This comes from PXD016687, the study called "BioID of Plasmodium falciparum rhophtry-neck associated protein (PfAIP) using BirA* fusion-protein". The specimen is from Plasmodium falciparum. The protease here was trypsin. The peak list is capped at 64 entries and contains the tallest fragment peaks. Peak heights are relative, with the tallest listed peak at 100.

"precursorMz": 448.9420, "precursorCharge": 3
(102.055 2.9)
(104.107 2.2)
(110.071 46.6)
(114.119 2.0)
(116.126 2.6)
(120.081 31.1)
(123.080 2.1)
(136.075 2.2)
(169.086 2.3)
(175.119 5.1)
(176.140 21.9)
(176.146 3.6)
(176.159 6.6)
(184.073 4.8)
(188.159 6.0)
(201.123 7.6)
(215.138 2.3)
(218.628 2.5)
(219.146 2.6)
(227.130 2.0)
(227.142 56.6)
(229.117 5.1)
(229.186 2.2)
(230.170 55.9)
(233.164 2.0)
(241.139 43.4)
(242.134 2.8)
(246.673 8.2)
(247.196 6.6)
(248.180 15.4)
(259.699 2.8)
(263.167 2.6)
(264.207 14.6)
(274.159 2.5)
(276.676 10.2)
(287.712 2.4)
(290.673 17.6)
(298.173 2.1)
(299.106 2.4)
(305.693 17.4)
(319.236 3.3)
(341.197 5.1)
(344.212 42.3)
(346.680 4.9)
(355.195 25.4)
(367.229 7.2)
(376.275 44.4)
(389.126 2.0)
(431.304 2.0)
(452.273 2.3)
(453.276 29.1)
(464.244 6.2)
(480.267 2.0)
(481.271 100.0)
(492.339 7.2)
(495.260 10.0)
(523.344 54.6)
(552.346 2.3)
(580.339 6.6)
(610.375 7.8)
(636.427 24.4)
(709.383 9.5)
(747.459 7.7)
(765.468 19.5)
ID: [TMT6plex]-NHVELFK[TMT6plex]
Posterior probability: 0.99
Modified residues: a TMT 6/10/11-plex tag on the N-terminus and a TMT 6/10/11-plex tag on K7
Error: +5.5 ppm
Intensity explained: 68%
Bond coverage: 6 of 6
Source protein: Golgi protein 2 (PF3D7_1123500, Q8IIC8)
Organism: Plasmodium falciparum
Precursor neutral mass: 1343.804 Da
Specificity: one end was not made by the enzyme
Residues whose order the peaks leave open: none
Fragment matches: imm(E) = 102.06, imm(H) = 110.07, imm(F) = 120.08, int(VE-CO) = 201.12, int(VE) = 229.12, cleaved tag = 230.17, b2^2+ = 241.14, b3^2+ = 290.67, b1 = 344.21, b4-NH3^2+ = 346.68, b4^2+ = 355.20, y1 = 376.28, a2 = 453.28, b2-NH3 = 464.24, b2 = 481.27, y2 = 523.34, a3 = 552.35, b3 = 580.34, y3 = 636.43, b4 = 709.38, y4-H2O = 747.46, y4 = 765.47